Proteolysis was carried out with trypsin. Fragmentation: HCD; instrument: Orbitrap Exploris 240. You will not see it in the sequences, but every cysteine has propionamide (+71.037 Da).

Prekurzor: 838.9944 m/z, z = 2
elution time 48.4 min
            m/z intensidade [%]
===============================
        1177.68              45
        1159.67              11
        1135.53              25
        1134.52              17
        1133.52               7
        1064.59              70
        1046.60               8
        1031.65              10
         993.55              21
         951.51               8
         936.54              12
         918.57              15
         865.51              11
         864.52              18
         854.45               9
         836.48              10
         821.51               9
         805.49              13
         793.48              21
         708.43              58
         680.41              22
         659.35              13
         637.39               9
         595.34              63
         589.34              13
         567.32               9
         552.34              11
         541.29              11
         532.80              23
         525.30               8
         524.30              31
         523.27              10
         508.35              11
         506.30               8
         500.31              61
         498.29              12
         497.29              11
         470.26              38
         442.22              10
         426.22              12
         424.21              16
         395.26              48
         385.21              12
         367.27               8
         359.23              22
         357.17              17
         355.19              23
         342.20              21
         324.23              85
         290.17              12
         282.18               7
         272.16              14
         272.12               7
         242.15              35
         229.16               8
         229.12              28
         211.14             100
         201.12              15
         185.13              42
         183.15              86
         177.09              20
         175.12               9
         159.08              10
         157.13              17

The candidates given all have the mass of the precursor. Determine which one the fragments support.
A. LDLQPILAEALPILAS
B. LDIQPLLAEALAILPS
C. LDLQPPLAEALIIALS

A

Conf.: 99%
Fragment assignments: 159.08 y2-18, 177.09 y2, 201.12 a2, 229.12 b2, 272.12 AEA internal, 272.16 y3-18, 282.18 ALP internal, 290.17 y3, 324.23 PIL internal, 342.20 b3, 385.21 LAEA internal, 395.26 PILA internal, 470.26 b4, 500.31 y5, 524.30 PILAE internal, 567.32 b5, 595.34 PILAEA internal, 680.41 b6, 793.48 b7, 864.52 b8, 993.55 b9, 1046.60 b10-18, 1064.59 b10, 1159.67 b11-18, 1177.68 b11